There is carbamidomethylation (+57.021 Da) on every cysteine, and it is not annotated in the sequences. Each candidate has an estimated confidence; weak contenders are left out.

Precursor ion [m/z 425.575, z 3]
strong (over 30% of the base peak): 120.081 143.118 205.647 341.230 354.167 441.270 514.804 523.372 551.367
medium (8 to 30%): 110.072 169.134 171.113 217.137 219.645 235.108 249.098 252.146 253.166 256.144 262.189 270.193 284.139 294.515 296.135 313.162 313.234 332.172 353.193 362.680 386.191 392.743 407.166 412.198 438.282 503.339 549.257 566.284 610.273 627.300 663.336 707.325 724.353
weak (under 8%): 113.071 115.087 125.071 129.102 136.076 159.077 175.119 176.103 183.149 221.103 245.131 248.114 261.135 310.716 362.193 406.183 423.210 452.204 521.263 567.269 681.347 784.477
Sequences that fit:
1. LRAPLPWQHR(cit): good
Modifications: citrullination on R10 | Molecular formula: C59H91N19O13 | Share of listed intensity explained: 42% | Cleavages seen: 7 of 9 | Observed mass: 1273.703 Da | Order not fixed by the main ion series: L1-R2, W7-Q8
Peak assignments: 341.230 is b3 | 551.367 is b5 | 523.372 is a5 | 354.167 is y5-NH3 2+ | 296.135 is y2-NH3 | 313.162 is y2 | 110.072 is immonium H | 270.193 is b2 | 253.166 is b2-NH3 | 313.234 is a3 | 362.680 is y5 2+ | 412.198 is int PWQ | 219.645 is b4 2+ | 724.353 is y5 | 438.282 is b4 | 610.273 is y4-NH3 | 707.325 is y5-NH3 | 627.300 is y4 | 549.257 is int PWQH | 452.204 is int WQH | 423.210 is y3-H2O | 159.077 is y1-NH3 | 176.103 is y1

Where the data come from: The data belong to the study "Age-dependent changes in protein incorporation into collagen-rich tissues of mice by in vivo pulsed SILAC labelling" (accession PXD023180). organism=Mus musculus. Recorded for this sample: treatment: pulsed SILAC heavy lysine diet. Digested with trypsin. Fragmentation: HCD.